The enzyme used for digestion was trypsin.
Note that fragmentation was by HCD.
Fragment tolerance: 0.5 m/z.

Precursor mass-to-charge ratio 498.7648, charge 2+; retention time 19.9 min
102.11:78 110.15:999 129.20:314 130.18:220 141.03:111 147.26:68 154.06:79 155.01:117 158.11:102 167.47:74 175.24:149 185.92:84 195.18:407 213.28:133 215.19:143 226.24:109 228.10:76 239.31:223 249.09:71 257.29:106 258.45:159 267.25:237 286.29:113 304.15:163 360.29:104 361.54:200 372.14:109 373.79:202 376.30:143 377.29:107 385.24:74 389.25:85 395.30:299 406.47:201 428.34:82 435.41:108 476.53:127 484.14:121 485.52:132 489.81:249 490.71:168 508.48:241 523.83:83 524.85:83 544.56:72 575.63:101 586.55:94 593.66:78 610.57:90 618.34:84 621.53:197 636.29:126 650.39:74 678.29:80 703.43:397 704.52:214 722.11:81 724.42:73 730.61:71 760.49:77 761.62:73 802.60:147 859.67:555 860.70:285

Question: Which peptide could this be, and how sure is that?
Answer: HGVQVDSVR
Assignment confidence: near certain, 99%

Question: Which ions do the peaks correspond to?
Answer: 175.24: y1; 476.53: y4; 575.63: y5; 703.43: y6; 802.60: y7; 859.67: y8; 195.18: b2; 636.29: b6; 257.29: y2-NH3; 618.34: b6-H2O; 489.81: precursor-H2O^2; 704.52: y6+i; 860.70: y8+i

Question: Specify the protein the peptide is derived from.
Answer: Uncharacterized protein (DR_0780, Q9RW89), residues 78 to 86.

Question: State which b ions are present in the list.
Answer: b2 and b6.

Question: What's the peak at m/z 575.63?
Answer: The ion observed at m/z 575.63 is y5. It represents the last 5 residues (VDSVR), charge 1+.